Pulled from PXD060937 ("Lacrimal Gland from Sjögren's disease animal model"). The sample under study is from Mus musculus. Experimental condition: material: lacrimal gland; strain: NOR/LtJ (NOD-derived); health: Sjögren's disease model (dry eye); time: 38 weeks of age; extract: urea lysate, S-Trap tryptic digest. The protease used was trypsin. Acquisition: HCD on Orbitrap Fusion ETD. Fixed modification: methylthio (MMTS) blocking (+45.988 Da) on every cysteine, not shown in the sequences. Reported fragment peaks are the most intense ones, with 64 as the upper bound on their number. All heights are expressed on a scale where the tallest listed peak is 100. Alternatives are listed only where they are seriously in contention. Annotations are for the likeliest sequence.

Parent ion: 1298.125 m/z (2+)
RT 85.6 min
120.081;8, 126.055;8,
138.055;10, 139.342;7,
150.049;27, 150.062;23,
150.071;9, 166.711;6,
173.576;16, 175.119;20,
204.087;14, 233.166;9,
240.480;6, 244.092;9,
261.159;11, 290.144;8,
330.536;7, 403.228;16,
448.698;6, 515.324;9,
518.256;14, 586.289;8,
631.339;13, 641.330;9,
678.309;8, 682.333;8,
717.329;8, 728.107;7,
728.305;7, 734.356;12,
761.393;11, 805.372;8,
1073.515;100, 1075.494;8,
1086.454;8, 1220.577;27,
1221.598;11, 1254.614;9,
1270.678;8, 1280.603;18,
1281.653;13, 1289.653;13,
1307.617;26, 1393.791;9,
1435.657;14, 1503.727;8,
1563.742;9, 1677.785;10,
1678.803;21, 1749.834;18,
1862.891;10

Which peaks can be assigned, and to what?
175.119 → y1
290.144 → y2
403.228 → y3
518.256 → y4
631.339 → y5
1073.515 → y9
1220.577 → y10
1307.617 → y11
1435.657 → y12
1563.742 → y13
1677.785 → y14
261.159 → b2
734.356 → b6
586.289 → b5-17
717.329 → b6-17
233.166 → a2
244.092 → internal-EN
120.081 → imm. F

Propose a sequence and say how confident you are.
#1 FLVENMLANQQSFPSEEIDLDR | 99%

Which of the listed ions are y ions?
y1, y2, y3, y4, y5, y9, y10, y11, y12, y13 and y14.